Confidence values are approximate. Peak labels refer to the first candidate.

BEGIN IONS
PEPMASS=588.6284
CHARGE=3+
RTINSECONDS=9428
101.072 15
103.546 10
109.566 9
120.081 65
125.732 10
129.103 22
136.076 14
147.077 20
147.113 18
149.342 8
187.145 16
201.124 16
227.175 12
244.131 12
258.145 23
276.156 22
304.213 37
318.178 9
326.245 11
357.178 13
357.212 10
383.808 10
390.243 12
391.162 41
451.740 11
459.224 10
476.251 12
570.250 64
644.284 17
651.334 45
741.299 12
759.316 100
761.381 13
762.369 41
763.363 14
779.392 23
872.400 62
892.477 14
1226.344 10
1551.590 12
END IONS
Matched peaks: y1 (147.113) | y2 (276.156) | y5 (651.334) | y6 (779.392) | y7 (892.477) | b2 (244.131) | b6 (644.284) | b7 (759.316) | b8 (872.400) | y1-H2O (129.103) | y2-H2O (258.145) | y6-H2O (761.381) | y6-NH3 (762.369) | b7-H2O (741.299) | int LL (227.175) | int LQD (357.178) | int QDF (391.162) | imm Q (101.072) | imm F (120.081)
Peptide candidates:
* KDDLGDDLLQDFIEK: very high, 99%
Modified residues: none; Chemical formula: C77H122N18O29; Calculated monoisotopic mass: 1762.8625 Da; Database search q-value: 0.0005; Residues the ladder does not order: K1-D2, D3-D6, D11-I13

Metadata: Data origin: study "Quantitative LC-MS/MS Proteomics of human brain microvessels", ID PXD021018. The analysed material came from Homo sapiens. Sample conditions: material: brain microvessels; extract: tryptic peptides (FASP). Peptides were produced with trypsin as the protease. The fragmentation method was HCD, and the measurements were made on Q Exactive HF.